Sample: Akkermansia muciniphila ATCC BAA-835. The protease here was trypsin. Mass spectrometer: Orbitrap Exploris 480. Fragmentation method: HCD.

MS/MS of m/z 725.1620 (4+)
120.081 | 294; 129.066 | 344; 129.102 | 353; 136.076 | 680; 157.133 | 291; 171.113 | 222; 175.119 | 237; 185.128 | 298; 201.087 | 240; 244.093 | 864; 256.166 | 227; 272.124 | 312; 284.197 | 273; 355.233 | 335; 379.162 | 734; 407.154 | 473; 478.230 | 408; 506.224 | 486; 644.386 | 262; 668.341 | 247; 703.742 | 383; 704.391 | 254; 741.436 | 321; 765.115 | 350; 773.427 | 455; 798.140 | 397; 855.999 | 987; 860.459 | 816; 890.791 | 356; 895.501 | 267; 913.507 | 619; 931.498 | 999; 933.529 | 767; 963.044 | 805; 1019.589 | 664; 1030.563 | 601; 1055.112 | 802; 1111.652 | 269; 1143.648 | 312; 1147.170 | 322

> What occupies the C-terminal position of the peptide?
R (arginine).

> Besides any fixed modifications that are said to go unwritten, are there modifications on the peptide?
No, nothing to report.

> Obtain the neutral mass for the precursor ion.
By the relation M = (m/z − 1.00728) × 4, M is 2896.619 Da.

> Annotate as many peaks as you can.
175.119 y1 +R | 644.386 y6 | 773.427 y7 +E | 931.498 y9 +AS | 1030.563 y10 +V | 1143.648 y11 +L | 855.999 y16(2+) | 913.507 y17(2+) +D | 963.044 y18(2+) +V | 1055.112 y20(2+) +AI | 703.742 y20(3+) | 1111.652 y21(2+) +L | 741.436 y21(3+) | 1147.170 y22(2+) +A | 765.115 y22(3+) | 798.140 y23(3+) +V | 129.066 b2 +AG | 244.093 b3 +D | 407.154 b4 +Y | 506.224 b5 +V | 860.459 b9 | 1019.589 b20(2+) | 379.162 a4 | 478.230 a5 | 157.133 internal AL-CO | 171.113 internal VA | 185.128 internal AL | 256.166 internal ALA | 284.197 internal VAL | 355.233 internal VALA | 136.076 imm. Y

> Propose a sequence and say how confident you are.
AGDYVVALAIVDPQKTLLVASENGLGKR
Confidence: confident, 99%
Not ruled out: n/a